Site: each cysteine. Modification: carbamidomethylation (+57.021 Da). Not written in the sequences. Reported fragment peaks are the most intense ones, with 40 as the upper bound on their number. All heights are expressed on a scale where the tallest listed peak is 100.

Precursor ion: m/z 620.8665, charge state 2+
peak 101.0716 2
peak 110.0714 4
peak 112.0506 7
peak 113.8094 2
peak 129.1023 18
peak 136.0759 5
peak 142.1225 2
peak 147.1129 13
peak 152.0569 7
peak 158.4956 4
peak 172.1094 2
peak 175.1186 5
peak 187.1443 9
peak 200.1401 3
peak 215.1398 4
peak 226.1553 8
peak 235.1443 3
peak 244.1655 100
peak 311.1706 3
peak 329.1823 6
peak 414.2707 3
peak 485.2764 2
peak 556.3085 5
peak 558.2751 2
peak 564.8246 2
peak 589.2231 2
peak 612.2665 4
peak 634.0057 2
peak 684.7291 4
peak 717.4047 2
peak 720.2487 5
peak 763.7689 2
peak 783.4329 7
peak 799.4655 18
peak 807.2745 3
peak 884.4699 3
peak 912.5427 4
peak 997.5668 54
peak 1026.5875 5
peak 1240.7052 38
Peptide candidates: {"ITNIAQLKDPK": "confident, 99%"}
Monoisotopic mass: 1239.7187 Da; Share of listed intensity explained: 66%; Bonds covered: 5 of 10; Source protein: Glycine betaine/proline betaine-binding periplasmic protein (proX, P0AFM3); Organism: Escherichia coli; Measured neutral mass: 1239.718 Da; Residues whose order the peaks leave open: I1-T2, A5-D9
Peak identities:
101.0716	immonium Q
129.1023	y1-18
147.1129	y1
187.1443	a2
215.1398	b2
226.1553	y2-18
244.1655	y2
311.1706	b3-18
329.1823	b3
799.4655	y7
912.5427	y8
997.5668	b9
1026.5875	y9

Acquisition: Taxon: Escherichia coli. The sample: strain: chi1488 (minicell-producing); material: minicells (cell poles); extract: anti-GFP pull-down of MS2-GFP-bound RNA, on-bead tryptic digest. Cleaved with trypsin. Instrument: Q Exactive Plus. The peak lists were processed by MaxQuant, which moves fragments of known charge to their 1+ m/z.